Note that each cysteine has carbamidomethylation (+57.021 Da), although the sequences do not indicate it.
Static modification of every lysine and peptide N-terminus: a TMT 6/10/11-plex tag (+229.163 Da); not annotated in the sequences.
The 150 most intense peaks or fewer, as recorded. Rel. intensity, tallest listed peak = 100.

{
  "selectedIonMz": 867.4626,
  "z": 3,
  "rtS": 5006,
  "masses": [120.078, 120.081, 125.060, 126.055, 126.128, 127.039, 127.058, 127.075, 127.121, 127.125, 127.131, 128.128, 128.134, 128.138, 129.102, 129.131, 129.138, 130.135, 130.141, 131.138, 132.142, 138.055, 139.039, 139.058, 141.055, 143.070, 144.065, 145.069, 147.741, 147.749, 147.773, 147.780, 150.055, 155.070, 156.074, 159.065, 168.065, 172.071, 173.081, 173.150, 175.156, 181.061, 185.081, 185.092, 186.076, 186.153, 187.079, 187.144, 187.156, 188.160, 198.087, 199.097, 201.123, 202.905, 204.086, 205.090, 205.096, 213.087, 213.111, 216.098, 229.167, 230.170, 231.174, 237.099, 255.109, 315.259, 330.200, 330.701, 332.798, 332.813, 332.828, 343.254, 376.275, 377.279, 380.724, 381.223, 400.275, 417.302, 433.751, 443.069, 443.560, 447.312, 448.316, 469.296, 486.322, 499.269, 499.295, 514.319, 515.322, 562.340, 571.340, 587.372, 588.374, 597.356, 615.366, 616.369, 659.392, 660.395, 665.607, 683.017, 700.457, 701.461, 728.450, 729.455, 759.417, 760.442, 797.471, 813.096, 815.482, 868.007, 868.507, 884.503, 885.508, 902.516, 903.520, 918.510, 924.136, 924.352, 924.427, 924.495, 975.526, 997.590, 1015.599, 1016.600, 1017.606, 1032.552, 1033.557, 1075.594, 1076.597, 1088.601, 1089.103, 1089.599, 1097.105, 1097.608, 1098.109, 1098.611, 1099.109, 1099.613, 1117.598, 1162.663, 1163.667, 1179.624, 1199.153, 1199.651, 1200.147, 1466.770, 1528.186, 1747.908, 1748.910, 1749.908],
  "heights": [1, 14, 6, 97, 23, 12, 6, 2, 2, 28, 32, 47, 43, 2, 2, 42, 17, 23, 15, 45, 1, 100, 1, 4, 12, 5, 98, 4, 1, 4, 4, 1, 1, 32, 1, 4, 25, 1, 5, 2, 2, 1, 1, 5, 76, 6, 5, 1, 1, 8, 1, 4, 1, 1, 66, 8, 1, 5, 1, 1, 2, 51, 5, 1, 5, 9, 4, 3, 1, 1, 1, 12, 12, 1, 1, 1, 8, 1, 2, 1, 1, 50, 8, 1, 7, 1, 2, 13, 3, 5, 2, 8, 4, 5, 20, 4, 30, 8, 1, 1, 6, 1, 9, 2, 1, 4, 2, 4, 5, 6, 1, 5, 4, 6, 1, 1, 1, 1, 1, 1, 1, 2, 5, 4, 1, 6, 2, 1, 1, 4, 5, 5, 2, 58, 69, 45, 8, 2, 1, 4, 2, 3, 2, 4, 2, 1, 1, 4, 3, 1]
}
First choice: LGNTISSLFGGGTTPDAK and O-linked sugar of composition HexNAc2 (+406.159 Da), position not fixed by the fragments (good, 90%)
Observed mass: 2599.366 Da
What each peak is: 120.081 [F immonium], 126.128 [tag reporter], 127.121 [tag reporter], 127.125 [tag reporter], 127.131 [tag reporter], 128.128 [tag reporter], 128.134 [tag reporter], 128.138 [tag reporter], 129.131 [tag reporter], 129.138 [tag reporter], 130.135 [tag reporter], 130.141 [tag reporter], 131.138 [tag reporter], 132.142 [tag reporter iso1], 138.055 [oxonium HexNAc fragment], 139.058 [oxonium HexNAc fragment iso1], 144.065 [oxonium HexNAc fragment], 145.069 [oxonium HexNAc fragment iso1], 168.065 [oxonium HexNAc-2H2O], 172.071 [GN internal], 185.092 [PD-28 internal], 186.076 [oxonium HexNAc-H2O], 187.079 [oxonium HexNAc-H2O iso1], 198.087 [NT-18 internal], 201.123 [IS internal], 204.086 [oxonium HexNAc], 205.090 [oxonium HexNAc iso1], 205.096 [FG internal], 213.087 [PD internal], 216.098 [NT internal], 230.170 [whole tag], 231.174 [whole tag iso1], 315.259 [a1], 330.200 [y4(2+)], 330.701 [y4(2+) iso1], 343.254 [b1], 376.275 [y1], 377.279 [y1 iso1], 380.724 [y5(2+)], 381.223 [y5(2+) iso1], 400.275 [b2], 447.312 [y2], 448.316 [y2 iso1], 486.322 [a3], 514.319 [b3], 515.322 [b3 iso1], 562.340 [y3], 587.372 [a4], 588.374 [a4 iso1], 597.356 [b4-18], 615.366 [b4], 616.369 [b4 iso1], 659.392 [y4], 660.395 [y4 iso1], 700.457 [a5], 701.461 [a5 iso1], 728.450 [b5], 729.455 [b5 iso1], 760.442 [y5], 797.471 [b6-18], 815.482 [b6], 884.503 [b7-18], 885.508 [b7-18 iso1], 902.516 [b7], 903.520 [b7 iso1], 918.510 [y7], 997.590 [b8-18], 1015.599 [b8], 1016.600 [b8 iso1], 1017.606 [b8 iso2], 1032.552 [y9], 1033.557 [y9 iso1], 1097.608 [Y0(2+)], 1098.109 [Y0(2+) iso1], 1098.611 [Y0(2+) iso2], 1099.109 [Y0(2+) iso3], 1162.663 [b9], 1163.667 [b9 iso1], 1179.624 [y10], 1199.153 [Y1(2+)], 1199.651 [Y1(2+) iso1], 1200.147 [Y1(2+) iso2], 1466.770 [y13], 1747.908 [b16], 1748.910 [b16 iso1], 1749.908 [b16 iso2]

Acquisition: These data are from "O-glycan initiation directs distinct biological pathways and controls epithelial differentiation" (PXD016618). Sample source (organism): Homo sapiens. The digestion used trypsin.